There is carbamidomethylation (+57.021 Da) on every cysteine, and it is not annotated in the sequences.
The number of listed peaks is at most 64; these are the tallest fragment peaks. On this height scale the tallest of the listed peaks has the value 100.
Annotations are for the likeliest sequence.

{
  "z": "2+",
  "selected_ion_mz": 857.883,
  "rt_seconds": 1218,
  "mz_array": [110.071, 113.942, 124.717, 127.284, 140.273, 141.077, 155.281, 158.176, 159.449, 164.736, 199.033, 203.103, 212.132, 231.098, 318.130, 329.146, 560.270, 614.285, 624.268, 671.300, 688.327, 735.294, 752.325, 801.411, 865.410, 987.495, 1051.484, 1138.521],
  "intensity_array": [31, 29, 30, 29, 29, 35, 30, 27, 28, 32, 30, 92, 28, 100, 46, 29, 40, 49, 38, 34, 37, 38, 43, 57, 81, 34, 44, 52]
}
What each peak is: 624.268 = y(5), 752.325 = y(6), 865.410 = y(7), 1051.484 = y(8), 1138.521 = y(9), 231.098 = b(2), 318.130 = b(3), 560.270 = y(5)-CH4SO, 688.327 = y(6)-CH4SO, 735.294 = y(6)-NH3, 801.411 = y(7)-CH4SO, 987.495 = y(8)-CH4SO, 203.103 = a(2)
Peptide matches:
  TESSTASWIQNM(ox)DTK 0.99
Mods: oxidation on M12
Molecular formula: C70H111N19O29S
Explained intensity: 60%
Backbone bonds with an ion: 7 of 14
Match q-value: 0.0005

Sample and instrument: Digestion protease: trypsin. The measurements were made on Q Exactive.